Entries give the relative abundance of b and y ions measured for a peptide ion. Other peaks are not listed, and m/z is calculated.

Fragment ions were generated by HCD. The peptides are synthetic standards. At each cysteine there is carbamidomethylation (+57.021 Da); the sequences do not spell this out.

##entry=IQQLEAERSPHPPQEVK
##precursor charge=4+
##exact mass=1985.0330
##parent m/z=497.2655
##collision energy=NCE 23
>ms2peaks
1) m/z 147.113 rel_int 19 annotation y1+
2) m/z 242.150 rel_int 193 annotation b2+
3) m/z 246.181 rel_int 84 annotation y2+
4) m/z 349.198 rel_int 136 annotation y6++
5) m/z 370.208 rel_int 26 annotation b3+
6) m/z 392.216 rel_int 4 annotation y10+++
7) m/z 430.558 rel_int 25 annotation b11+++
8) m/z 458.909 rel_int 29 annotation y12+++
9) m/z 483.293 rel_int 5 annotation b4+
10) m/z 501.923 rel_int 31 annotation y13+++
11) m/z 537.946 rel_int 7 annotation b14+++
12) m/z 539.618 rel_int 114 annotation y14+++
13) m/z 580.960 rel_int 80 annotation b15+++
14) m/z 582.304 rel_int 999 annotation y15+++
15) m/z 600.335 rel_int 15 annotation y5+
16) m/z 612.335 rel_int 4 annotation b5+
17) m/z 613.983 rel_int 14 annotation b16+++
18) m/z 624.990 rel_int 412 annotation y16+++
19) m/z 645.333 rel_int 108 annotation b11++
20) m/z 652.341 rel_int 7 annotation y11++
21) m/z 687.860 rel_int 19 annotation y12++
22) m/z 697.388 rel_int 40 annotation y6+
23) m/z 752.381 rel_int 29 annotation y13++
24) m/z 808.923 rel_int 17 annotation y14++
25) m/z 870.937 rel_int 14 annotation b15++

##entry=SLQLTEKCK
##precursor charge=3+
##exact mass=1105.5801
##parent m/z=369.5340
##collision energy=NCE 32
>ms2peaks
1) m/z 147.113 rel_int 805 annotation y1+
2) m/z 201.123 rel_int 226 annotation b2+
3) m/z 307.143 rel_int 999 annotation y2+
4) m/z 329.182 rel_int 26 annotation b3+
5) m/z 333.168 rel_int 310 annotation y5++
6) m/z 389.710 rel_int 84 annotation y6++
7) m/z 400.729 rel_int 31 annotation b7++
8) m/z 435.238 rel_int 477 annotation y3+
9) m/z 442.266 rel_int 21 annotation b4+
10) m/z 453.739 rel_int 48 annotation y7++
11) m/z 510.281 rel_int 30 annotation y8++
12) m/z 543.314 rel_int 90 annotation b5+
13) m/z 564.281 rel_int 302 annotation y4+
14) m/z 665.329 rel_int 846 annotation y5+
15) m/z 778.413 rel_int 270 annotation y6+

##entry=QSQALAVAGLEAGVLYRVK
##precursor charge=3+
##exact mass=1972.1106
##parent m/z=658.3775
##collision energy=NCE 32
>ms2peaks
1) m/z 147.113 rel_int 250 annotation y1+
2) m/z 216.098 rel_int 264 annotation b2+
3) m/z 246.181 rel_int 61 annotation y2+
4) m/z 339.719 rel_int 50 annotation y5++
5) m/z 344.156 rel_int 95 annotation b3+
6) m/z 402.282 rel_int 101 annotation y3+
7) m/z 415.194 rel_int 64 annotation b4+
8) m/z 417.763 rel_int 91 annotation y7++
9) m/z 453.282 rel_int 211 annotation y8++
10) m/z 517.803 rel_int 134 annotation y9++
11) m/z 528.278 rel_int 53 annotation b5+
12) m/z 565.346 rel_int 437 annotation y4+
13) m/z 574.345 rel_int 60 annotation y10++
14) m/z 599.315 rel_int 118 annotation b6+
15) m/z 602.856 rel_int 267 annotation y11++
16) m/z 638.375 rel_int 608 annotation y12++
17) m/z 678.430 rel_int 674 annotation y5+
18) m/z 687.909 rel_int 493 annotation y13++
19) m/z 698.383 rel_int 108 annotation b7+
20) m/z 723.427 rel_int 892 annotation y14++
21) m/z 769.420 rel_int 68 annotation b8+
22) m/z 777.498 rel_int 211 annotation y6+
23) m/z 779.969 rel_int 357 annotation y15++
24) m/z 815.488 rel_int 316 annotation y16++
25) m/z 826.442 rel_int 129 annotation b9+
26) m/z 834.520 rel_int 999 annotation y7+
27) m/z 879.517 rel_int 136 annotation y17++
28) m/z 905.557 rel_int 868 annotation y8+
29) m/z 1034.599 rel_int 772 annotation y9+
30) m/z 1147.683 rel_int 182 annotation y10+
31) m/z 1204.705 rel_int 380 annotation y11+
32) m/z 1275.742 rel_int 338 annotation y12+
33) m/z 1374.810 rel_int 70 annotation y13+